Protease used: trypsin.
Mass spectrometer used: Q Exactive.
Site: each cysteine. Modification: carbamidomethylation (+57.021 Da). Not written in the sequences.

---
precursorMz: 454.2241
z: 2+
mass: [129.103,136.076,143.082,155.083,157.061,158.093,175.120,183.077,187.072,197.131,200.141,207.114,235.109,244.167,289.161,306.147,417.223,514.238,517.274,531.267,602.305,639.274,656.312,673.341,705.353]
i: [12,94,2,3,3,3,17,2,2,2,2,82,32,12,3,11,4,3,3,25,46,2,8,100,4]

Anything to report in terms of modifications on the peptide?
None.

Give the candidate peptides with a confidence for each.
AYAANQNR (99%)

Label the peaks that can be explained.
175.12 is y1; 289.16 is y2; 417.22 is y3; 531.27 is y4; 602.31 is y5; 673.34 is y6; 235.11 is b2; 306.15 is b3; 158.09 is y1-NH3; 514.24 is y4-NH3; 656.31 is y6-NH3; 207.11 is a2; 143.08 is AA internal; 136.08 is immonium Y

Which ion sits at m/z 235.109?
That's b2 at m/z 235.109, in other words the first 2 residues (AY), charge 1+.

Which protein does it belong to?
Ubiquitin C-terminal hydrolase 12 (UBP12, Q9FPT1), residues 1098 to 1105 (not unique: other genes encoding it, 6).